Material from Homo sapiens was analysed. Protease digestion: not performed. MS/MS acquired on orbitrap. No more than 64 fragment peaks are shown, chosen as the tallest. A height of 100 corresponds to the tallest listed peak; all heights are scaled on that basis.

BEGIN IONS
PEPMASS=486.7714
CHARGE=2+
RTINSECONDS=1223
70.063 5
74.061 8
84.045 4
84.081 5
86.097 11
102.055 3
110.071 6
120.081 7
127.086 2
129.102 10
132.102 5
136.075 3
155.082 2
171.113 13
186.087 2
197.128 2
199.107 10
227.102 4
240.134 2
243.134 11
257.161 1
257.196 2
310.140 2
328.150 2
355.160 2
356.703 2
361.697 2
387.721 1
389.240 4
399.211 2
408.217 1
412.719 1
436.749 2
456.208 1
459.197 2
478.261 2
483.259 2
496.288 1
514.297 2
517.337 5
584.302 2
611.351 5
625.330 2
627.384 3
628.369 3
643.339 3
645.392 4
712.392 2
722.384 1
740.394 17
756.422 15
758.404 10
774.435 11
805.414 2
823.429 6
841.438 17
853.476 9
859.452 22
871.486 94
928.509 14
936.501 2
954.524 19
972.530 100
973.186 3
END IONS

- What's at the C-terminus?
  The residue is leucine or isoleucine (L/I).

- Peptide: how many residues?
  It contains 8 residues.

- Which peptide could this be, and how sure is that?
    TPEQKKEL (very strong, 99%)

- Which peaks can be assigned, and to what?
  prec at 972.530, y7 at 871.486, int(PEQKKE) at 740.394, b7 at 841.438, y6-18 at 756.422, a2 at 171.113, y2-18 at 243.134, immonium L/I at 86.097, y6 at 774.435, b2 at 199.107, y7-18 at 853.476, a1 at 74.061, b7-18 at 823.429, int(PEQKK) at 611.351, y1 at 132.102, immonium K-17 at 84.081, y4 at 517.337, y3 at 389.240, y5 at 645.392, immonium E-18 at 84.045, int(PE) at 227.102, immonium E at 102.055, y5-17 at 628.369, y5-18 at 627.384, int(PEQ) at 355.160, b3 at 328.150, b6^2+ at 356.703, b6 at 712.392, int(EQKK) at 514.297, prec-17^2+ at 478.261, b3-18 at 310.140, int(KK) at 257.196, b5 at 584.302, int(PEQK) at 483.259, b4 at 456.208, y6^2+ at 387.721, int(QK) at 257.161

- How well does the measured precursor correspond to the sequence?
  From the calculated m/z, 486.7717, an error of -0.5 ppm follows.

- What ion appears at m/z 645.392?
  mz=645.392; ion=y5; description=the last 5 residues (QKKEL), charge 1+

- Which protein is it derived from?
  Fructose-bisphosphate aldolase A (ALDOA, P04075), residues 9 to 16.

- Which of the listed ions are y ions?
  y1, y3, y4, y5, y6 and y7.